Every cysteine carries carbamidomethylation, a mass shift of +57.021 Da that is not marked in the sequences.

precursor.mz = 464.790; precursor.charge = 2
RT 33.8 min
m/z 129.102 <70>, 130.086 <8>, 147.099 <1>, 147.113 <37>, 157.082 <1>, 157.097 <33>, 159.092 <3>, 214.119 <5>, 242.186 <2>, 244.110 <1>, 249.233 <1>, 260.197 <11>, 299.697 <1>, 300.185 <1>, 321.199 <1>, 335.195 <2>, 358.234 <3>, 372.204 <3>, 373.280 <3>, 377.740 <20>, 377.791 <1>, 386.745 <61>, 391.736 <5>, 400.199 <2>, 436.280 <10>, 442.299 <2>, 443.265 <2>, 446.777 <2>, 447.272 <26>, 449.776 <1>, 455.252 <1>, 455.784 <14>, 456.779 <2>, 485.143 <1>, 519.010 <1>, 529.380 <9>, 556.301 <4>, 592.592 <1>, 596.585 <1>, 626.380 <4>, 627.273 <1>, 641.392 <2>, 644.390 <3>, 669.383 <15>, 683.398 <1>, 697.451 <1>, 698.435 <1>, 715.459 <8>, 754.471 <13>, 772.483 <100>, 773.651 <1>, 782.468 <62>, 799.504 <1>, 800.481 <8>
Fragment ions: 147.113 [y1 +K]; 260.197 [y2 +L]; 373.280 [y3 +I]; 529.380 [y4 +R]; 715.459 [y5 +W]; 358.234 [y5^2+]; 772.483 [y6 +G]; 386.745 [y6^2+]; 436.280 [y7^2+ +V]; 157.097 [b2 +GV]; 214.119 [b3 +G]; 400.199 [b4 +W]; 556.301 [b5 +R]; 669.383 [b6 +I]; 335.195 [b6^2+]; 782.468 [b7 +L]; 391.736 [b7^2+]; 130.086 [y1-NH3]; 242.186 [y2-H2O]; 698.435 [y5-NH3]; 129.102 [a2]; 372.204 [a4]; 641.392 [a6]; 754.471 [a7]; 455.784 [p-H2O^2+]; 244.110 [internal GW]; 159.092 [imm. W]
Possible identities:
  GVGWRILK - 99%
Intensity explained: 84%
Backbone bonds with an ion: 7 of 7

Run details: Fragmentation: HCD. Origin: chemical peptide synthesis.